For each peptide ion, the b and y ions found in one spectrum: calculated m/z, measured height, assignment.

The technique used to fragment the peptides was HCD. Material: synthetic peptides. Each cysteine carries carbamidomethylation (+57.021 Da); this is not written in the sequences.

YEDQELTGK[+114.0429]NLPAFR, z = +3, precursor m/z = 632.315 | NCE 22
```
175.119 / 0.030 "y1"
245.642 / 0.100 "y4^2+"
293.113 / 0.310 "b2"
302.184 / 0.010 "y5^2+"
322.187 / 0.010 "y2"
393.224 / 0.030 "y3"
408.140 / 0.060 "b3"
480.275 / 0.050 "y7^2+"
490.277 / 1.000 "y4"
508.785 / 0.160 "y8^2+"
536.199 / 0.040 "b4"
559.309 / 0.200 "y9^2+"
589.770 / 0.040 "b9^2+"
603.361 / 0.110 "y5"
615.851 / 0.130 "y10^2+"
646.791 / 0.090 "b10^2+"
665.241 / 0.080 "b5"
680.373 / 0.090 "y11^2+"
703.333 / 0.190 "b11^2+"
717.404 / 0.210 "y6"
744.402 / 0.070 "y12^2+"
778.325 / 0.090 "b6"
801.915 / 0.760 "y13^2+"
866.437 / 0.180 "y14^2+"
879.373 / 0.050 "b7"
936.395 / 0.010 "b8"
959.542 / 0.010 "y7"
1016.564 / 0.040 "y8"
1117.611 / 0.030 "y9"
1178.532 / 0.010 "b9"
1292.575 / 0.010 "b10"
1405.659 / 0.020 "b11"
```

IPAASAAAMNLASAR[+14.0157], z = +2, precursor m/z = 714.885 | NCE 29
```
189.135 / 0.060 "y1"
211.144 / 0.180 "b2"
260.172 / 0.020 "y2"
282.181 / 0.170 "b3"
347.204 / 0.080 "y3"
353.218 / 0.190 "b4"
418.241 / 0.100 "y4"
440.250 / 0.090 "b5"
511.287 / 0.100 "b6"
531.325 / 0.060 "y5"
582.325 / 0.100 "b7"
645.368 / 0.220 "y6"
653.362 / 0.070 "b8"
658.343 / 1.000 "y14^2+"
776.408 / 0.390 "y7"
784.402 / 0.030 "b9"
847.445 / 0.610 "y8"
898.445 / 0.040 "b10"
918.483 / 0.740 "y9"
989.520 / 0.430 "y10"
1076.552 / 0.680 "y11"
1147.589 / 0.410 "y12"
1218.626 / 0.460 "y13"
1315.679 / 0.100 "y14"
```

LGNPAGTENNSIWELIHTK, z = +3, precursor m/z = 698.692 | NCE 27
```
147.113 / 0.040 "y1"
171.113 / 0.120 "b2"
248.160 / 0.070 "y2"
285.156 / 0.350 "b3"
382.208 / 0.010 "b4"
385.219 / 0.130 "y3"
453.246 / 0.050 "b5"
463.758 / 0.120 "y7^2+"
498.303 / 0.080 "y4"
520.300 / 0.020 "y8^2+"
563.816 / 0.010 "y9^2+"
611.388 / 0.100 "y5"
677.859 / 0.040 "y11^2+"
740.430 / 0.130 "y6"
742.381 / 0.040 "y12^2+"
792.904 / 0.040 "y13^2+"
821.415 / 0.260 "y14^2+"
856.934 / 0.120 "y15^2+"
905.460 / 1.000 "y16^2+"
926.509 / 0.380 "y7"
962.482 / 0.040 "y17^2+"
990.992 / 0.090 "y18^2+"
1039.594 / 0.040 "y8"
1055.475 / 0.040 "b11"
1126.625 / 0.030 "y9"
1168.559 / 0.020 "b12"
1354.711 / 0.030 "y11"
1483.754 / 0.020 "y12"
```

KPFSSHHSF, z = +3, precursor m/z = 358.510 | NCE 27
```
166.086 / 0.410 "y1"
226.155 / 0.060 "b2"
253.118 / 0.290 "y2"
264.122 / 0.050 "y4^2+"
307.638 / 0.070 "y5^2+"
351.154 / 0.050 "y6^2+"
373.223 / 0.050 "b3"
390.177 / 0.400 "y3"
411.206 / 0.070 "b7^2+"
424.688 / 0.120 "y7^2+"
454.722 / 0.120 "b8^2+"
460.255 / 0.040 "b4"
473.214 / 1.000 "y8^2+"
527.236 / 0.120 "y4"
614.268 / 0.150 "y5"
684.346 / 0.210 "b6"
701.300 / 0.760 "y6"
848.369 / 0.510 "y7"
```

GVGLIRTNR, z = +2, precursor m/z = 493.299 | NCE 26
```
157.097 / 0.370 "b2"
175.119 / 0.963 "y1"
214.119 / 0.426 "b3"
327.203 / 0.352 "b4"
390.210 / 0.370 "y3"
415.254 / 0.259 "y7^2+"
440.287 / 0.111 "b5"
546.311 / 0.130 "y4"
596.388 / 0.204 "b6"
659.395 / 0.093 "y5"
811.478 / 1.000 "b8"
829.500 / 0.759 "y7"
```

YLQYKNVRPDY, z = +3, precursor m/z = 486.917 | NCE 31
```
182.081 / 0.471 "y1"
277.155 / 0.206 "b2"
297.108 / 0.044 "y2"
394.161 / 0.206 "y3"
405.213 / 0.147 "b3"
446.238 / 0.177 "y7^2+"
527.769 / 0.265 "y8^2+"
550.262 / 0.279 "y4"
568.277 / 0.015 "b4"
591.799 / 0.471 "y9^2+"
648.341 / 1.000 "y10^2+"
649.330 / 0.427 "y5"
763.373 / 0.588 "y6"
810.414 / 0.044 "b6"
891.468 / 0.250 "y7"
1054.532 / 0.221 "y8"
```

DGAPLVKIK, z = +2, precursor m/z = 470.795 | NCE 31
```
147.113 / 0.110 "y1"
173.056 / 0.680 "b2"
244.093 / 0.150 "b3"
260.197 / 0.080 "y2"
349.252 / 0.890 "y6^2+"
384.771 / 0.090 "y7^2+"
388.292 / 0.170 "y3"
454.230 / 0.040 "b5"
487.360 / 0.290 "y4"
553.298 / 0.050 "b6"
600.444 / 0.200 "y5"
697.497 / 1.000 "y6"
768.534 / 0.040 "y7"
794.477 / 0.030 "b8"
825.556 / 0.060 "y8"
```

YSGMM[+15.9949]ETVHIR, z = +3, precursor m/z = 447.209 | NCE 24
```
175.119 / 0.120 "y1"
213.135 / 0.040 "y3^2+"
251.103 / 0.220 "b2"
288.203 / 0.100 "y2"
308.124 / 0.010 "b3"
313.193 / 0.020 "y5^2+"
377.714 / 0.010 "y6^2+"
425.262 / 0.260 "y3"
451.232 / 0.300 "y7^2+"
516.752 / 0.170 "y8^2+"
524.330 / 0.130 "y4"
545.263 / 0.780 "y9^2+"
588.779 / 1.000 "y10^2+"
625.378 / 0.190 "y5"
754.421 / 0.220 "y6"
901.456 / 0.110 "y7"
```

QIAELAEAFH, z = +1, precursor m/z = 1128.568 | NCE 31
```
156.077 / 1.000 "y1"
242.150 / 0.200 "b2"
303.145 / 0.720 "y2"
313.187 / 0.210 "b3"
374.182 / 0.550 "y3"
442.230 / 0.610 "b4"
503.225 / 0.480 "y4"
555.314 / 0.200 "b5"
574.262 / 0.530 "y5"
626.351 / 0.270 "b6"
687.346 / 0.310 "y6"
755.393 / 0.230 "b7"
816.389 / 0.150 "y7"
826.430 / 0.290 "b8"
887.426 / 0.210 "y8"
973.499 / 0.080 "b9"
```